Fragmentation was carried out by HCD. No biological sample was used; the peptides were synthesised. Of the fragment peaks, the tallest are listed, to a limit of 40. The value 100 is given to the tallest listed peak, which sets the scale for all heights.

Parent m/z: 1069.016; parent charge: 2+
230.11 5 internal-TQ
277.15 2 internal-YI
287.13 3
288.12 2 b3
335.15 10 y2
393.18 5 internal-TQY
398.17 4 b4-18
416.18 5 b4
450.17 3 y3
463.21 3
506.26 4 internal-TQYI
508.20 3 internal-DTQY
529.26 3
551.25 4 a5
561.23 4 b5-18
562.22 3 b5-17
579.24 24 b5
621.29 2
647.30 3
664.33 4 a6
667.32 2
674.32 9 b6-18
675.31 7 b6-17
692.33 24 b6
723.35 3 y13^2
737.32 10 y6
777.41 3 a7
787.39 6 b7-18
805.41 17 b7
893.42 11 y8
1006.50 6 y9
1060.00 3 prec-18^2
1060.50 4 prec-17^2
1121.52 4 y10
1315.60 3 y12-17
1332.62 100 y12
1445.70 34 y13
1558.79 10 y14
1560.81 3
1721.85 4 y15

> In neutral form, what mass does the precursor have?
The m/z less the proton mass (1.00728), all multiplied by 2, is 2136.017 Da.

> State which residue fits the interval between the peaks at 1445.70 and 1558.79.
The distance between the peaks is 113.09, which fits the residue mass of leucine or isoleucine (L/I), 113.08.

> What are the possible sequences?
ADTQYILPNDIGVSSLDC[Carbamidomethyl]R
Estimated confidence: 99%
Competing matches: none found